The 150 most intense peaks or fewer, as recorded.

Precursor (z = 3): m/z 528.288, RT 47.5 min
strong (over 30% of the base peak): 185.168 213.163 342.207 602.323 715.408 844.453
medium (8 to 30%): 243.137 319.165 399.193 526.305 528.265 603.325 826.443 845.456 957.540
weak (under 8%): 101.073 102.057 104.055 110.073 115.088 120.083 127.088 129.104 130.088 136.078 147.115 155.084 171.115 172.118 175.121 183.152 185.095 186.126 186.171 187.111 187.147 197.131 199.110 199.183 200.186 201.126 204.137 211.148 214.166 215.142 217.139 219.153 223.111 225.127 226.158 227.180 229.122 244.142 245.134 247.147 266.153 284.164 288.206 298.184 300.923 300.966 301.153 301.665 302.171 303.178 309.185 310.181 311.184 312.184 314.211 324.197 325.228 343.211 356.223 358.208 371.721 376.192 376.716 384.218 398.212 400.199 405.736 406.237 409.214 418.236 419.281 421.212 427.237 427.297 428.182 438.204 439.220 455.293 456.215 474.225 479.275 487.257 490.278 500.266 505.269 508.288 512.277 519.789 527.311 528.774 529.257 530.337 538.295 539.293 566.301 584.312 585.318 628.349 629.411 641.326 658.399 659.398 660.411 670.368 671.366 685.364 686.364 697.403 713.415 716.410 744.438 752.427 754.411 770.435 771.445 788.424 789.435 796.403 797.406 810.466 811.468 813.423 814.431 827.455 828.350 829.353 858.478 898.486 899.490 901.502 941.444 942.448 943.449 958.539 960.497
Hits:
- KPVGSGPFQFVEYK - 90%
Mods: none; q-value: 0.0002
Peaks accounted for: imm(Q) = 101.073 | imm(E) = 102.057 | imm(F) = 120.083 | y1-H2O = 129.104 | y1-NH3 = 130.088 | imm(Y) = 136.078 | y1 = 147.115 | b2 = 226.158 | b7-H2O²⁺ = 303.178 | y2 = 310.181 | y2 iso1 = 311.184 | b7²⁺ = 312.184 | b3 = 325.228 | b8-H2O²⁺ = 376.716 | y6-H2O²⁺ = 398.212 | y3-H2O = 421.212 | y3 = 439.220 | b6-H2O = 508.288 | b6 = 526.305 | b6 iso1 = 527.311 | y4 = 538.295 | y5 = 685.364 | y5 iso1 = 686.364 | b8-H2O = 752.427 | b8 = 770.435 | b8 iso1 = 771.445 | y6-NH3 = 796.403 | y6-NH3 iso1 = 797.406 | y6 = 813.423 | y6 iso1 = 814.431 | b9 = 898.486 | b9 iso1 = 899.490 | y7 = 960.497
Looks chimeric with: VLELPSVDGK/2 at m/z 528.81, with y2 = 204.137 | b2 = 213.163 | y3 = 319.165 | b3 = 342.207 | y4 = 418.236 | b4 = 455.293 | y5 = 505.269 | y6 = 602.323 | y7 = 715.408 | y8 = 844.453 | y9 = 957.540

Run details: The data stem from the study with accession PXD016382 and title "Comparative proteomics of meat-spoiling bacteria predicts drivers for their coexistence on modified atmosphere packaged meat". The sample: material: bacterial cells; medium: meat simulation medium; time: exponential growth phase. Protein cleavage by trypsin. Spectra from Q Exactive HF-X, fragmentation method HCD.